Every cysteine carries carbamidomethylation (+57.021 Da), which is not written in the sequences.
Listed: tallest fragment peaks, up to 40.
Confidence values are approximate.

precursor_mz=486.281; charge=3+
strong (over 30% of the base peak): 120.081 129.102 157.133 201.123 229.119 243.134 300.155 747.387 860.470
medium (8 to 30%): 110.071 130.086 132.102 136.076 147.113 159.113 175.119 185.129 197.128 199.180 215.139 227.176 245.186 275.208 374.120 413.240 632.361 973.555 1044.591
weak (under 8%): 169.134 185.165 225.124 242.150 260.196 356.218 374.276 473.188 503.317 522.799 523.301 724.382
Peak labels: y1 +K at 147.113, y2 +K at 275.208, y3 +V at 374.276, y4 +E at 503.317, y5 +E at 632.361, y6 +D at 747.387, y7 +I at 860.470, y8 +L at 973.555, y9 +A at 1044.591, y9++ at 522.799, b2 +AL at 185.129, b3 +D at 300.155, b4 +L at 413.240, y1-H2O at 129.102, y1-NH3 at 130.086, a2 at 157.133, LI-CO internal at 199.180, LD-CO internal at 201.123, LI internal at 227.176, LD internal at 229.119, DEE internal at 374.120, DEEV internal at 473.188, y9++ iso1 at 523.301
Candidate: ALDLALIDEEVKK (0.99)
Calculated monoisotopic mass: 1455.8185 Da; Intensity explained: 73%; Bonds covered: 11 of 12; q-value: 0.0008; Residues the ladder does not order: A1-L2

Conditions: For digestion, trypsin was used. Acquisition: HCD on Orbitrap Exploris 480.